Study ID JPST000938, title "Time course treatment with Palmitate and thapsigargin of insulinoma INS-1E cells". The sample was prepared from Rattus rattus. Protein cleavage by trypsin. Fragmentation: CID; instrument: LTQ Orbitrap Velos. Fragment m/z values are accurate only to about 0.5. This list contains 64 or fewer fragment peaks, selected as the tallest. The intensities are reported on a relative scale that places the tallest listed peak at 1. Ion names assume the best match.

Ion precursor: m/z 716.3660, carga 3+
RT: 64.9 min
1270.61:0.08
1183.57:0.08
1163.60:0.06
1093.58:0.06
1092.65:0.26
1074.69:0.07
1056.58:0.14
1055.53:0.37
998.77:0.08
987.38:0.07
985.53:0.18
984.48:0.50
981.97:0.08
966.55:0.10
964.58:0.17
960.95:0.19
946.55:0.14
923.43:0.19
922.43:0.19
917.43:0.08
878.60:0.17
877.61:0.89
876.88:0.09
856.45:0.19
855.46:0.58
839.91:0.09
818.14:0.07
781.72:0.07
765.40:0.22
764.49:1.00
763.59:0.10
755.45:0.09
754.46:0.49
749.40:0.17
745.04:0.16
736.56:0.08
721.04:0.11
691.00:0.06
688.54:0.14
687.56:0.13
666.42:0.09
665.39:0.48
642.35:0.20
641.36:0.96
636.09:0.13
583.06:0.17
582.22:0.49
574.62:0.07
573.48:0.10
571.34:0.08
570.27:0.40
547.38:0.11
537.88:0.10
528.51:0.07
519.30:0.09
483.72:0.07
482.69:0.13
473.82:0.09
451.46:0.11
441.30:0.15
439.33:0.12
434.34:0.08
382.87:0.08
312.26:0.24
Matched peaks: y2 = 312.26; y3 = 441.30; y4 = 570.27; y5 = 641.36; y6 = 754.46; y7 = 855.46; y8 = 984.48; y9 = 1055.53; y9++ = 528.51; y10 = 1183.57; y11 = 1270.61; y11++ = 636.09; b4 = 665.39; b5 = 764.49; b6 = 877.61; b7 = 964.58; b8 = 1092.65; b9 = 1163.60; b9++ = 582.22; b16++ = 987.38; y8-H2O = 966.55; y9-H2O++ = 519.30; b7-H2O = 946.55; b8-H2O = 1074.69; b8-H2O++ = 537.88; b9-H2O++ = 573.48; b11-H2O++ = 688.54; b12-H2O++ = 745.04; y4 isotope = 571.34; y5 isotope = 642.35; b4 isotope = 666.42; y6 isotope = 755.45; b5 isotope = 765.40; y7 isotope = 856.45; b6 isotope = 878.60; y8 isotope = 985.53; y9 isotope = 1056.58; b8 isotope = 1093.58
Peptide candidates:
  [iTRAQ8plex]-GTSDVLSQAETLAEEHR, very high
Mods: an iTRAQ 8-plex tag on the N-terminus; Theoretical neutral mass: 2146.0809 Da; Precursor mass error: -2.2 ppm; Explained intensity: 78%; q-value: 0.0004; Precursor neutral mass: 2146.076 Da